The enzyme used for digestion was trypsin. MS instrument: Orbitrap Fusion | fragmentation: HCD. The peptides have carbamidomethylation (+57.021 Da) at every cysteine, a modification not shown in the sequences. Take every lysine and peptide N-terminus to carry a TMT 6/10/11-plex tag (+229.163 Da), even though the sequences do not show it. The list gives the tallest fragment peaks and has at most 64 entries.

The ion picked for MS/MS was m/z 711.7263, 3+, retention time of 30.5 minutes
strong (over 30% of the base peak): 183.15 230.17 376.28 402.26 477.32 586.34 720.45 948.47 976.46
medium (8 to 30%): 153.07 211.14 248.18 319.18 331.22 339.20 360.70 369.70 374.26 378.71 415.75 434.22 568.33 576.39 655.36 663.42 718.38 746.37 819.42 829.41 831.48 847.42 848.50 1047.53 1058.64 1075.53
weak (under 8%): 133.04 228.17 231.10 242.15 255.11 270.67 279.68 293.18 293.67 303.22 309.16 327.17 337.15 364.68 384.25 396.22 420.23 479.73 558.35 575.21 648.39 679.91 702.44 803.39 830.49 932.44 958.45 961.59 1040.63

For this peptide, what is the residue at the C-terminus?
K (lysine).

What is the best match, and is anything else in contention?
{"TAPSCTEVPLQGSVTK": "99%"}

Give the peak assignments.
376.28 y1, 477.32 y2, 576.39 y3, 663.42 y4, 720.45 y5, 848.50 y6, 961.59 y7, 1058.64 y8, 331.22 b1, 402.26 b2, 586.34 b4, 746.37 b5, 847.42 b6, 976.46 b7, 1075.53 b8, 702.44 y5-H2O, 830.49 y6-H2O, 831.48 y6-NH3, 415.75 y6-H2O++, 1040.63 y8-H2O, 384.25 b2-H2O, 568.33 b4-H2O, 829.41 b6-H2O, 958.45 b7-H2O, 303.22 a1, 374.26 a2, 558.35 a4, 718.38 a5, 819.42 a6, 948.47 a7, 1047.53 a8, 183.15 PL-CO internal, 211.14 PL internal, 231.10 TE internal, 242.15 LQ internal, 339.20 PLQ internal, 396.22 PLQG internal, 575.21 PSCTE internal, 133.04 imm(C(cam)), 230.17 whole tag

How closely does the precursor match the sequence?
The calculated m/z comes out at 711.7257, for an error of +0.8 ppm.

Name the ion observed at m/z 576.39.
That's y3 at m/z 576.39, in other words the last 3 residues (VTK), charge 1+.

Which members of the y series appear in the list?
y1, y2, y3, y4, y5, y6, y7 and y8.